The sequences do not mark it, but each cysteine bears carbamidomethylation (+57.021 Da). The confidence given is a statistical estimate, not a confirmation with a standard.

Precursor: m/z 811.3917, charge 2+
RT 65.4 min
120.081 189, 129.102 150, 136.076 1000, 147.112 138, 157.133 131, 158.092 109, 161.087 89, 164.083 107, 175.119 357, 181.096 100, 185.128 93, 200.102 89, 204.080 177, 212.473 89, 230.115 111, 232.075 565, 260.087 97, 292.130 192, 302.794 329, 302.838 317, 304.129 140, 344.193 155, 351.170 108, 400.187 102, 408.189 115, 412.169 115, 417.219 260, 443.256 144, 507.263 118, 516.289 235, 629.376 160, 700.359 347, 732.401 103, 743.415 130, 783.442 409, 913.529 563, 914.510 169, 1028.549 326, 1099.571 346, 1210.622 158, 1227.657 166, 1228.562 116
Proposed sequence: ACYQADGLNLVNQR (0.99)
Formula: C67H108N22O23S
Theoretical neutral mass: 1620.7678 Da
Precursor mass error: +0.6 ppm
Share of listed intensity explained: 54%
Cleavages seen: 10 of 13
Protein: Glycerol dehydrogenase (PMI2766, B4EYT0)
Protein positions: 185-198
Precursor neutral mass: 1620.769 Da
Labelled peaks:
120.081 189 <unknown>, 129.102 150 <unknown>, 136.076 1000 <Y immonium>, 147.112 138 <unknown>, 157.133 131 <unknown>, 158.092 109 <y1-NH3>, 161.087 89 <unknown>, 164.083 107 <unknown>, 175.119 357 <y1>, 181.096 100 <unknown>, 185.128 93 <unknown>, 200.102 89 <internal QA>, 204.080 177 <a2>, 212.473 89 <unknown>, 230.115 111 <unknown>, 232.075 565 <b2>, 260.087 97 <unknown>, 292.130 192 <internal YQ>, 302.794 329 <unknown>, 302.838 317 <unknown>, 304.129 140 <unknown>, 344.193 155 <unknown>, 351.170 108 <unknown>, 400.187 102 <unknown>, 408.189 115 <unknown>, 412.169 115 <unknown>, 417.219 260 <y3>, 443.256 144 <unknown>, 507.263 118 <unknown>, 516.289 235 <y4>, 629.376 160 <y5>, 700.359 347 <unknown>, 732.401 103 <unknown>, 743.415 130 <y6>, 783.442 409 <unknown>, 913.529 563 <y8>, 914.510 169 <unknown>, 1028.549 326 <y9>, 1099.571 346 <y10>, 1210.622 158 <y11-NH3>, 1227.657 166 <y11>, 1228.562 116 <unknown>

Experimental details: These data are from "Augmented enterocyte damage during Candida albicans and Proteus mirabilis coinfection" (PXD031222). The study's record names Candida albicans and Proteus mirabilis HI4320. Sample details: strain: HI4320; medium: KBM cell culture medium; treatment: none (unconditioned medium); time: 5 h. Proteins were digested with trypsin. The data come from Q Exactive HF.